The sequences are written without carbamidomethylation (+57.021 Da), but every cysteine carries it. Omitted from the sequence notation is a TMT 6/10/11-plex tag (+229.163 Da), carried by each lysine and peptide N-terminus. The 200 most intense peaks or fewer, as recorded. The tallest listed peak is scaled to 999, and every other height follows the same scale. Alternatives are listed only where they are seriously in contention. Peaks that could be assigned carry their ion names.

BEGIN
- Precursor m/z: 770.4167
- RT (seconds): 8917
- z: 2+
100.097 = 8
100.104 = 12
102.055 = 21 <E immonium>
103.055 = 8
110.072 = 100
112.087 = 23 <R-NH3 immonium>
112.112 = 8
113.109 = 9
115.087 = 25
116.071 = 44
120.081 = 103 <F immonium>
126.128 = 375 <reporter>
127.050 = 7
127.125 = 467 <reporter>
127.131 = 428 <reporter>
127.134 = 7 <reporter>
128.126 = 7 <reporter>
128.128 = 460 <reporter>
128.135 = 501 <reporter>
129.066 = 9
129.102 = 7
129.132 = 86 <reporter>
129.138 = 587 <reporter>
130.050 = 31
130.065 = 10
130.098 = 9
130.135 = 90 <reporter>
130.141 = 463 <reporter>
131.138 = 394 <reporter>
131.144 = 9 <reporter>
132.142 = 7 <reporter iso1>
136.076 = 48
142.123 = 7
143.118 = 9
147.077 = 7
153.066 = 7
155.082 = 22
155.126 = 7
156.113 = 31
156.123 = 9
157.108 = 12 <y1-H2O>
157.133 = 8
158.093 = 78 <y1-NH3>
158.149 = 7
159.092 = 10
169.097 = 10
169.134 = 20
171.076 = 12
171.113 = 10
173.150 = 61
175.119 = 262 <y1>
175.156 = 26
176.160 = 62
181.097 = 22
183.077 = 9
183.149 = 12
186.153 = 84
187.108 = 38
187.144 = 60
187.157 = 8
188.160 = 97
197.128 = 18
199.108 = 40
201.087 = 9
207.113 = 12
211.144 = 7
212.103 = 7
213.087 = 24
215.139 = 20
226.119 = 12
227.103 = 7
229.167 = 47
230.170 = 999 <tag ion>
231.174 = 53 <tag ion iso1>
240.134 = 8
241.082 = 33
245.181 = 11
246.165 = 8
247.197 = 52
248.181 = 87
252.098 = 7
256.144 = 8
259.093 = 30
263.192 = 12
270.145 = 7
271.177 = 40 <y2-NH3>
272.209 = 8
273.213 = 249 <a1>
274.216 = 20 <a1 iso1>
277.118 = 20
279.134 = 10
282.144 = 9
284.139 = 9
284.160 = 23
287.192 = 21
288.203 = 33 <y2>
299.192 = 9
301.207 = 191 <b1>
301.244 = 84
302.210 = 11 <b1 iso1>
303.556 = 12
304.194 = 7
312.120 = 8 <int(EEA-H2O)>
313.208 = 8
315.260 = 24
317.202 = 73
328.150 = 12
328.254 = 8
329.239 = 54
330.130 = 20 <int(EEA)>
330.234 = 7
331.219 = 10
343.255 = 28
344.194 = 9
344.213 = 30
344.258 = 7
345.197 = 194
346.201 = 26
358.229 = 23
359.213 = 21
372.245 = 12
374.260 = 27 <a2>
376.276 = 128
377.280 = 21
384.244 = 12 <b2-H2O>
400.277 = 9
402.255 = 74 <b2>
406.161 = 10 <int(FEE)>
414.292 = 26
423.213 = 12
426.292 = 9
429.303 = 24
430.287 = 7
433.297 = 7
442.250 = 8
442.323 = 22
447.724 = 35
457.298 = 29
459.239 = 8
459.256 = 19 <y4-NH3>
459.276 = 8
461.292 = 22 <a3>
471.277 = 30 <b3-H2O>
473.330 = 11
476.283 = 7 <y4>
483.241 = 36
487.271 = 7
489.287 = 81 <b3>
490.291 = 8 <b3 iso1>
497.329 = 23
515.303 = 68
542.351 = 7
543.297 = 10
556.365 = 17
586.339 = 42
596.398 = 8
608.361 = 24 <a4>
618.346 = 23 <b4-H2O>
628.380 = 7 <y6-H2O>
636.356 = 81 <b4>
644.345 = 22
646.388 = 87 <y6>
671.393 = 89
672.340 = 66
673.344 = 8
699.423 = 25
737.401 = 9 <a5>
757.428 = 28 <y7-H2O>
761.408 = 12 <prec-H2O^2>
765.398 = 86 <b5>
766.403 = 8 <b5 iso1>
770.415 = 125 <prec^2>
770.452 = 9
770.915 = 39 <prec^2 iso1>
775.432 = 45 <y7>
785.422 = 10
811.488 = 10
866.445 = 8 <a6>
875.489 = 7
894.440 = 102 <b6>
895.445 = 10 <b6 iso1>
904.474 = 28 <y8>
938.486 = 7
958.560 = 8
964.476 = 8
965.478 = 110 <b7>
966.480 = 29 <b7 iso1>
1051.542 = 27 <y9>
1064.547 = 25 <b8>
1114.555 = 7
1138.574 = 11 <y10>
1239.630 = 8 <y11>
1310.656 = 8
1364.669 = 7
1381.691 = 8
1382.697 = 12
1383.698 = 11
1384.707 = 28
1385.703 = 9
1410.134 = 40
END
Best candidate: ATSFEEAVSTIR, probability 99%
Mods: only the fixed ones
Chemical formula: C64[13C]4H111N16[15N]O23
Calculated monoisotopic mass: 1538.8143 Da
Error: +2.9 ppm
Matched intensity: 69%
Cleavages seen: 10 of 11
Source protein: COP9 signalosome complex subunit 4 (EMIHUDRAFT_415737, R1ELX6)
Position in protein: 92-103
Organism: Emiliania huxleyi
Measured neutral mass: 1538.819 Da

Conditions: Sample source (organism): Emiliania huxleyi. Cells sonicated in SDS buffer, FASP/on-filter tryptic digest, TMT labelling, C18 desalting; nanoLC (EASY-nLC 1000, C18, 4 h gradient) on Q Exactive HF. Digestion was done with trypsin. The fragmentation method was HCD, and the measurements were made on Q Exactive HF.